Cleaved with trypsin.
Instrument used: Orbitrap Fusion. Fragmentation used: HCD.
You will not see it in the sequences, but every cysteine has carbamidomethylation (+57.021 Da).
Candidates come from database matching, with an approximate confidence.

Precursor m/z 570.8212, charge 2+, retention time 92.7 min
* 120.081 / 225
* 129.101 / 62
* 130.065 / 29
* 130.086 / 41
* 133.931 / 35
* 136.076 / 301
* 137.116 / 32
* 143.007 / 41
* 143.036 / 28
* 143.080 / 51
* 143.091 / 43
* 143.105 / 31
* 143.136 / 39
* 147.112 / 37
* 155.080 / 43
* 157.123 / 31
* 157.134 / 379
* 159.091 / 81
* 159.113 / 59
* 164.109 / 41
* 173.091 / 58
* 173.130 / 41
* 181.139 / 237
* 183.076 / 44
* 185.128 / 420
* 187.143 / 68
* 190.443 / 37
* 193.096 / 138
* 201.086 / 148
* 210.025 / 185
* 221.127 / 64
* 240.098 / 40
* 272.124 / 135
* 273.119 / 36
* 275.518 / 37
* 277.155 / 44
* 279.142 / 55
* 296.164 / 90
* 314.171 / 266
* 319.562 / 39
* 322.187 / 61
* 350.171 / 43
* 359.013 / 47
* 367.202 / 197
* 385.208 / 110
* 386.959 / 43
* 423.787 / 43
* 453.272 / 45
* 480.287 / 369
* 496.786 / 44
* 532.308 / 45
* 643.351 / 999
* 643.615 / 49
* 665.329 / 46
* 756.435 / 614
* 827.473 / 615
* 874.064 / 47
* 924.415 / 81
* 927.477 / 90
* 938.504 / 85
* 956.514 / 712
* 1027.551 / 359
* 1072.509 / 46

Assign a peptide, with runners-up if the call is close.
LAEALYIADR(+6)
Probability correct: 99%

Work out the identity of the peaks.
y5 = 643.351; y8 = 956.514; y7 = 827.473; y6 = 756.435; b2 = 185.128; a2 = 157.134; y4 = 480.287; y9 = 1027.551; imm(Y) = 136.076; b3 = 314.171; y1 = 181.139; y3 = 367.202; internal AE = 201.086; internal AEA = 272.124; b4 = 385.208; y2 = 296.164; y8-H2O = 938.504; internal AE-CO = 173.091; y2-NH3 = 279.142; internal LY = 277.155; internal AE-H2O = 183.076